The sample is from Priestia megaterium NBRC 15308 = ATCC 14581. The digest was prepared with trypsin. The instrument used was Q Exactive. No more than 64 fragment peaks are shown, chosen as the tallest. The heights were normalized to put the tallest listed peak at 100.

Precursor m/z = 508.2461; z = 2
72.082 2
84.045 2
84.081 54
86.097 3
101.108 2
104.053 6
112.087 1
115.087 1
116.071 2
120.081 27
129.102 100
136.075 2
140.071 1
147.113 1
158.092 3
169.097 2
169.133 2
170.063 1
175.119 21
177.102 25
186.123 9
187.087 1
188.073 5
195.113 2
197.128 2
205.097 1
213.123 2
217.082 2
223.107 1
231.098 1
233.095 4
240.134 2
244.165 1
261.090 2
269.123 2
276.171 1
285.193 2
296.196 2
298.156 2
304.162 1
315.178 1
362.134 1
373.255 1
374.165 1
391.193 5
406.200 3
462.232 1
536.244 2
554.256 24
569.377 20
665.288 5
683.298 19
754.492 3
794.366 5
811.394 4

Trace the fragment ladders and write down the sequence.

At charge 2+, a precursor m/z of 508.2461 gives a neutral mass of 1014.478 Da.

y-ion series, C-terminus onward, starting at 19.018 (water plus a proton):
y1 175.119: +156.101 = R
y2 304.162: +129.043 = E
y3 391.193: +87.031 = S
y4 554.256: +163.063 = Y
y5 683.298: +129.042 = E
y6 811.394: +128.096 = K
Step from the last y ion to MH+: 204.09 = possibly F + G

b series (read from the N-terminus; start 1.007, a proton):
b2 205.097: +204.090 = possibly F + G
b4 462.232: +257.135 = possibly A + W, or E + K, or R + T

These steps get as far as [gap 204.090]KEYSER, leaving the gaps open.

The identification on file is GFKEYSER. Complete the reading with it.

GF weighs 204.090, for the gap of 204.090.
The peptide's calculated mass is 1014.477 Da.

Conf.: firm
Matched peaks: E-H2O immonium 84.045 | K-NH3 immonium 84.081 | K immonium 101.108 | R-NH3 immonium 112.087 | F immonium 120.081 | Y immonium 136.075 | y1-NH3 158.092 | y1 175.119 | a2 177.102 | b2-H2O 187.087 | b2 205.097 | b4-NH3^2+ 223.107 | y2 304.162 | b3-H2O 315.178 | y3-NH3 374.165 | y3 391.193 | y6^2+ 406.200 | b4 462.232 | y4-H2O 536.244 | y4 554.256 | y5-H2O 665.288 | y5 683.298 | y6-NH3 794.366 | y6 811.394